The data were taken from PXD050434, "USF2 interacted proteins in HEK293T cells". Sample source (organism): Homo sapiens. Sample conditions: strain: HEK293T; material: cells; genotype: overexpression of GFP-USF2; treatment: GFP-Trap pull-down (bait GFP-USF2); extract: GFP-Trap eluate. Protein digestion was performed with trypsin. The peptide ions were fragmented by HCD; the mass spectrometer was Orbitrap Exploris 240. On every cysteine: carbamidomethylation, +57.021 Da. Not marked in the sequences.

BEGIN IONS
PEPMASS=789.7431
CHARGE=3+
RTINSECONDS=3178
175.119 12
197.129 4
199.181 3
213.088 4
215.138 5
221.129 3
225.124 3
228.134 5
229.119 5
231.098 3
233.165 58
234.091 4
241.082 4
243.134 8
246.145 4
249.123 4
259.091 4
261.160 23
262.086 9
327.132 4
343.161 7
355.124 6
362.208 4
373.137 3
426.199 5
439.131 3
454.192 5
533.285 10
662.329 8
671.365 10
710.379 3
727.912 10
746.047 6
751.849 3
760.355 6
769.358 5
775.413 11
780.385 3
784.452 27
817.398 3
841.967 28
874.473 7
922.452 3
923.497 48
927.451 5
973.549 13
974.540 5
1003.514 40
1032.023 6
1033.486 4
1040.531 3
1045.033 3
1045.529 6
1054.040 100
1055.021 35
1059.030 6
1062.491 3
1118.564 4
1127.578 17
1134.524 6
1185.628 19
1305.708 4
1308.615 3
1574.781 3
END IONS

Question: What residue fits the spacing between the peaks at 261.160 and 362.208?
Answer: The step is 101.048; threonine (T) has residue mass 101.048 and matches it.

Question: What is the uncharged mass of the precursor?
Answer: It comes to 2366.207 Da, via (m/z − 1.00728) × 3.

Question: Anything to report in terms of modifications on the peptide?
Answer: No, nothing to report.

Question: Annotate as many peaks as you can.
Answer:
- 175.12: y1 +R
- 533.29: y4 +TAW
- 662.33: y5 +E
- 775.41: y6 +L
- 874.47: y7 +V
- 973.55: y8 +V
- 1185.63: y10 +PD
- 671.37: y11^2 +R
- 727.91: y12^2 +L
- 784.45: y13^2 +L
- 841.97: y14^2 +D
- 923.50: y15^2 +Y
- 1003.51: y16^2 +C
- 1054.04: y17^2 +T
- 1127.58: y18^2 +F
- 261.16: b2 +LF
- 362.21: b3 +T
- 1045.03: y17-H2O^2
- 1045.53: y17-NH3^2
- 1118.56: y18-H2O^2
- 233.17: a2
- 213.09: PD internal
- 215.14: LE-CO internal
- 221.13: FT-CO internal
- 225.12: LE-H2O internal
- 229.12: DL internal
- 231.10: ET internal
- 234.09: TC-CO internal
- 243.13: LE internal
- 249.12: FT internal
- 262.09: TC internal
- 439.13: CYD internal

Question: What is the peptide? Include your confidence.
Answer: LFTCYDLLRPDVVLETAWR - 0.99